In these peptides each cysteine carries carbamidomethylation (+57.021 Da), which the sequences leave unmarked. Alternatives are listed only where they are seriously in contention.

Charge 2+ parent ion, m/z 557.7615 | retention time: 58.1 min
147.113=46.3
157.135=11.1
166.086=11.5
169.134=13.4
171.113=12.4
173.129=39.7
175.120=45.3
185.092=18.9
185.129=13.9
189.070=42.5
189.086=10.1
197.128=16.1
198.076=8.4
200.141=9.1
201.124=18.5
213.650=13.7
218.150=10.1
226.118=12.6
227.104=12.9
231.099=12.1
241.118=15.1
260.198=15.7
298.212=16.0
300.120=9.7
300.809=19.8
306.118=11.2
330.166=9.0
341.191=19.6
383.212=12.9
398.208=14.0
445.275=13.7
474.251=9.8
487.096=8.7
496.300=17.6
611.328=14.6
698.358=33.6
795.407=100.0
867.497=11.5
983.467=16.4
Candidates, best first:
- MGMPSDLAHR (almost certain)
PTMs: none
Precursor error: +2.3 ppm
Share of listed intensity explained: 41%
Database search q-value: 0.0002
Protein match: Pyrroline-5-carboxylate reductase 3 (Pycr3, Q5PQJ6)
Position in protein: 198-207
Protein's organism: Rattus norvegicus
Observed mass: 1113.508 Da
Order not fixed by the main ion series: A8-H9
Assigned peaks:
mz,ion
175.120,y1
383.212,y3
496.300,y4
611.328,y5
698.358,y6
795.407,y7
398.208,y7++
983.467,y9
189.070,b2
300.120,internal-PSD

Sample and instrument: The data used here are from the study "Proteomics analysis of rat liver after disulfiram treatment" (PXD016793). The analysed material came from Rattus norvegicus. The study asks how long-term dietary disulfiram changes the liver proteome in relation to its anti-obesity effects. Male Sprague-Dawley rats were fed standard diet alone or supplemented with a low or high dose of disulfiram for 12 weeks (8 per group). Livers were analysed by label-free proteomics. The sample was digested using trypsin. Acquisition details: instrument Q Exactive, fragmentation HCD.